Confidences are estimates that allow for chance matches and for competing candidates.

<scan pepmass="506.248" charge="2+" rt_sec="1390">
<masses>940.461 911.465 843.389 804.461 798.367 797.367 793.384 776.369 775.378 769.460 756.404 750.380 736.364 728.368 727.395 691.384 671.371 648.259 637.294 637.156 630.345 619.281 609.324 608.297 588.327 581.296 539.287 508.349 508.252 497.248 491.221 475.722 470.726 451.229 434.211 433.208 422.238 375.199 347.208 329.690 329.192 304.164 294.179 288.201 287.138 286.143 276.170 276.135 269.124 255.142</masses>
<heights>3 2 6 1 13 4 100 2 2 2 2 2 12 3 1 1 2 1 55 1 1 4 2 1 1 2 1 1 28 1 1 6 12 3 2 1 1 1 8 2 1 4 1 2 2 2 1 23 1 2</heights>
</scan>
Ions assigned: 304.164 (y2) | 451.229 (y3) | 508.252 (y4) | 637.294 (y5) | 736.364 (y6) | 793.384 (y7) | 940.461 (y8) | 470.726 (y8^2+) | 276.135 (b3) | 375.199 (b4) | 287.138 (y2-NH3) | 491.221 (y4-NH3) | 619.281 (y5-H2O) | 775.378 (y7-H2O) | 776.369 (y7-NH3) | 347.208 (a4) | 497.248 (p-H2O^2+) | 433.208 (internal FGVE)
Rank 1: AFGVEGFER (99%)
Modifications: none; Chemical formula: C46H66N12O14; Calculated mass: 1010.4821 Da; Backbone bonds with an ion: 7 of 8; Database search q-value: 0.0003; Organism: Myxococcus xanthus; Neutral mass: 1010.481 Da

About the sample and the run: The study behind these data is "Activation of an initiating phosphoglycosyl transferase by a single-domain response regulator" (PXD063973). This one is from Myxococcus xanthus DK 1622. The sample: strain: DK1622 background; material: cells. Digest: trypsin. Run on Orbitrap Exploris 480, fragmented with HCD.